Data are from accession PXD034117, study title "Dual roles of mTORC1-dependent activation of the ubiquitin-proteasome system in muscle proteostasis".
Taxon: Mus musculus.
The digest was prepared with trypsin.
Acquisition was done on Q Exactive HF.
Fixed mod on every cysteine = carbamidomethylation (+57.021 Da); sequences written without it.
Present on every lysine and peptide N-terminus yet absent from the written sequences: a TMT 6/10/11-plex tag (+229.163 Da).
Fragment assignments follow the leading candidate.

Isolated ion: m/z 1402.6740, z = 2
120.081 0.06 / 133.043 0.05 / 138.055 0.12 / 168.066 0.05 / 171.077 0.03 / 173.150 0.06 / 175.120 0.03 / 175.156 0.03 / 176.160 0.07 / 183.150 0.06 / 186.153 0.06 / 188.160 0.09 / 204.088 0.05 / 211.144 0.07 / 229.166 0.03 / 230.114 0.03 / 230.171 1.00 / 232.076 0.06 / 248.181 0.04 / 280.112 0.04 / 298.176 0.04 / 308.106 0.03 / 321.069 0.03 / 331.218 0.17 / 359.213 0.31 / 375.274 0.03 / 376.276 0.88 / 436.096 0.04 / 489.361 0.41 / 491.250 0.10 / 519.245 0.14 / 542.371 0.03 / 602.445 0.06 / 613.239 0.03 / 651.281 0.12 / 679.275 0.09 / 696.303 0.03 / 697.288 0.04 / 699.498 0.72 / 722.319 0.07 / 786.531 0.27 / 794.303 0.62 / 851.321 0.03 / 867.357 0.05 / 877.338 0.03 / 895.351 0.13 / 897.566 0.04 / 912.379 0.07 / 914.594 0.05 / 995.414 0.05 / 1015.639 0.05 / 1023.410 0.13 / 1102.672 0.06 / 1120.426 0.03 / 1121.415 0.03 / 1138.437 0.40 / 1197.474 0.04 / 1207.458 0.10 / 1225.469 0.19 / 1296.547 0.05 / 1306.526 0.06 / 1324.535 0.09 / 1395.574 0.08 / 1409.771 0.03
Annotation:
y1+ +K: 376.276
y2+ +L: 489.361
y3+ +L: 602.445
y4+ +P: 699.498
y5+ +S: 786.531
y6+ +Q: 914.594
y7+ +T: 1015.639
y8+ +S: 1102.672
y10+ +CF: 1409.771
b1+ +E: 359.213
b2+ +C: 519.245
b3+ +C: 679.275
b4+ +D: 794.303
b5+ +T: 895.351
b6+ +Q: 1023.410
b7+ +D: 1138.437
b8+ +S: 1225.469
b9+ +V: 1324.535
b10+ +A: 1395.574
y6-NH3+: 897.566
b5-H2O+: 877.338
b7-H2O+: 1120.426
b7-NH3+: 1121.415
b8-H2O+: 1207.458
b9-H2O+: 1306.526
a1+: 331.218
a2+: 491.250
a3+: 651.281
a5+: 867.357
a6+: 995.414
a8+: 1197.474
a9+: 1296.547
int PL-CO: 183.150
int PL: 211.144
int TQ: 230.114
int AC: 232.076
int CF-CO: 280.112
int SPL: 298.176
int CF: 308.106
int CC: 321.069
int CCD: 436.096
immonium F: 120.081
immonium C(cam): 133.043
whole tag: 230.171
First choice: ECCDTQDSVACFSTQSPLLK (high)
Mods: only the fixed ones
Chemical formula: C111[13C]8H192N28[15N]2O41S3
Theoretical neutral mass: 2803.3232 Da
Intensity explained: 88%
Bond coverage: 18 of 19
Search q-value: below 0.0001
Source protein: Vitamin D-binding protein (Gc, P21614)
Taxon: Mus musculus